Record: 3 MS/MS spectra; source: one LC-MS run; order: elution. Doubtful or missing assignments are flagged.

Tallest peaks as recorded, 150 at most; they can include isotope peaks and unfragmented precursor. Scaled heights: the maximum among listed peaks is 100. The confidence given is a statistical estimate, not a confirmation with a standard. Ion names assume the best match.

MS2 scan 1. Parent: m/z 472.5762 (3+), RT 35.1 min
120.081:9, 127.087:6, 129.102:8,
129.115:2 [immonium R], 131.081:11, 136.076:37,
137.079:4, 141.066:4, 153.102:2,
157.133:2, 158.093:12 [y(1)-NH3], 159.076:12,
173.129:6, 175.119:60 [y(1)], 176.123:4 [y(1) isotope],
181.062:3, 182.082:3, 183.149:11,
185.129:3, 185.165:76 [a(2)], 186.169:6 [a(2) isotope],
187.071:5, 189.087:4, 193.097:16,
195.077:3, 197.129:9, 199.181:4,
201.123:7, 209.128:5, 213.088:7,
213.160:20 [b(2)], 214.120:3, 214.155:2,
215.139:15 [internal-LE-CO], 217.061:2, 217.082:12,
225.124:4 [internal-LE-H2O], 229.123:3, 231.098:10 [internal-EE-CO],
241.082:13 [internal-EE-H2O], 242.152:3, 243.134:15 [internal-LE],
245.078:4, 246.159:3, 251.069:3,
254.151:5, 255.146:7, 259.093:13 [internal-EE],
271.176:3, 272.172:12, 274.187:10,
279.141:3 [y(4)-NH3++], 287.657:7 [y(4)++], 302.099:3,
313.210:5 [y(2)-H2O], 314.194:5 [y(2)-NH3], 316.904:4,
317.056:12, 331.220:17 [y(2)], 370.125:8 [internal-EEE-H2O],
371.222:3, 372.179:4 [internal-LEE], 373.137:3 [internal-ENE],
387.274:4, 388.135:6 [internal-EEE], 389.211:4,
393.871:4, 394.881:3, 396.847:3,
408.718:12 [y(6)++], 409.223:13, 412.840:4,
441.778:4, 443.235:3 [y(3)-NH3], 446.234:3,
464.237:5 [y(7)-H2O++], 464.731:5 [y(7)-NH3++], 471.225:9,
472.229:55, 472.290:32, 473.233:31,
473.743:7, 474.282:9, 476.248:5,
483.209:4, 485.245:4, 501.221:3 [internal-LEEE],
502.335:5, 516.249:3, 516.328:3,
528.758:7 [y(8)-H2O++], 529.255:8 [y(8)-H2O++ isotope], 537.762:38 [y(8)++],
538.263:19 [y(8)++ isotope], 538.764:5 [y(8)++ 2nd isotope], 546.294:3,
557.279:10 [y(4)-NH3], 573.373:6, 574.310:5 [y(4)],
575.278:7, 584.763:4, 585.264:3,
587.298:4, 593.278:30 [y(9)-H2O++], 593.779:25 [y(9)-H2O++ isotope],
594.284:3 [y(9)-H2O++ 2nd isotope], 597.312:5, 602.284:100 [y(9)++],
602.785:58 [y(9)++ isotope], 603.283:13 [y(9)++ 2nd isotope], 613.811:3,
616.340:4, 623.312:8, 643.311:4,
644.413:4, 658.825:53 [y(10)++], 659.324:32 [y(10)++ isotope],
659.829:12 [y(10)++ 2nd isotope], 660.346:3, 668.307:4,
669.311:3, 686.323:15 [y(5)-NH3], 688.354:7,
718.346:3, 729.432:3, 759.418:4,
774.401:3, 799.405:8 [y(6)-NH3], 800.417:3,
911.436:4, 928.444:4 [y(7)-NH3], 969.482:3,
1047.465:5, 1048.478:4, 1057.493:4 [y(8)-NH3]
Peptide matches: {"VLEEELENERR": "98%"}
PTMs: none
Formula: C58H98N18O23
Precursor neutral mass: 1414.707 Da
Order not shown by the fragments: L6-E7, N8-E9

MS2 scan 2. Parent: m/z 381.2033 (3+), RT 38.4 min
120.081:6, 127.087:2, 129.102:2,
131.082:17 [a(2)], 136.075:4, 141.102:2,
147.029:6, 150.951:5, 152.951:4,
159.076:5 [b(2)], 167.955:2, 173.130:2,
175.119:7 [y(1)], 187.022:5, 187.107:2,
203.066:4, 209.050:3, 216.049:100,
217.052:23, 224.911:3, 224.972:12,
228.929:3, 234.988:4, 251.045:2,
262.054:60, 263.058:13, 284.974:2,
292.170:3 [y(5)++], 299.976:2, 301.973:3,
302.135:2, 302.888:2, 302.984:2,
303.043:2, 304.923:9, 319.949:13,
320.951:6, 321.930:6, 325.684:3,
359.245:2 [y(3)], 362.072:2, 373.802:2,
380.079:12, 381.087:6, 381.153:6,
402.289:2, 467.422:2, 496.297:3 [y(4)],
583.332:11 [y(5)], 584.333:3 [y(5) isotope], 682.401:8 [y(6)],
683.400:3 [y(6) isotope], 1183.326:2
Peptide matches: {"SASDVVSHLAR": "90%"}
PTMs: none
Formula: C47H80N16O17
Precursor neutral mass: 1140.588 Da
Order not shown by the fragments: S1-A2, S3-V5, L9-A10

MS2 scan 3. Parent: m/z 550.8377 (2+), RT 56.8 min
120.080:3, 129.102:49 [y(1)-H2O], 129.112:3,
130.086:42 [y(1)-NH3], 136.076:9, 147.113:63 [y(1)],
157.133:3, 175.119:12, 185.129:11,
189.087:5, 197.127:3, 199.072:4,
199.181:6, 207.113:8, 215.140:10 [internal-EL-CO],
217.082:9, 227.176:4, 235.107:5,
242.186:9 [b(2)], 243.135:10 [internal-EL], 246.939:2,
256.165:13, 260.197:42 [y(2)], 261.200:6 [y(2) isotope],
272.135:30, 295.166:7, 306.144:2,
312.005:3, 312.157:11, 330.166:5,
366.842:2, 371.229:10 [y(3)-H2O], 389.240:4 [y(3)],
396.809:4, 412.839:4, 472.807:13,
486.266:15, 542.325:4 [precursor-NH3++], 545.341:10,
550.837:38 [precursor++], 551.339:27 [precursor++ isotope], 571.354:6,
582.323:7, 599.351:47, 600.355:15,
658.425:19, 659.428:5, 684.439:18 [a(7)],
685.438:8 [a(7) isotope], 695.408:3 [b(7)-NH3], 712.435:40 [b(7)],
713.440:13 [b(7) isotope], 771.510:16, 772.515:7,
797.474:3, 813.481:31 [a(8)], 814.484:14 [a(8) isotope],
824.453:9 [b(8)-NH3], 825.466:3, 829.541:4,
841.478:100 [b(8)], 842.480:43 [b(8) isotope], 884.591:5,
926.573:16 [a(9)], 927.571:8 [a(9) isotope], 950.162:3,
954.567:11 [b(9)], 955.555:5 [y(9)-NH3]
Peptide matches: {"KLGSVLNELK": "50%", "something unlisted": "50%"}
Precursor neutral mass: 1099.661 Da

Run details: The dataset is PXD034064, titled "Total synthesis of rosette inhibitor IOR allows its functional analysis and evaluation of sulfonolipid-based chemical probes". The proteins had been digested by trypsin.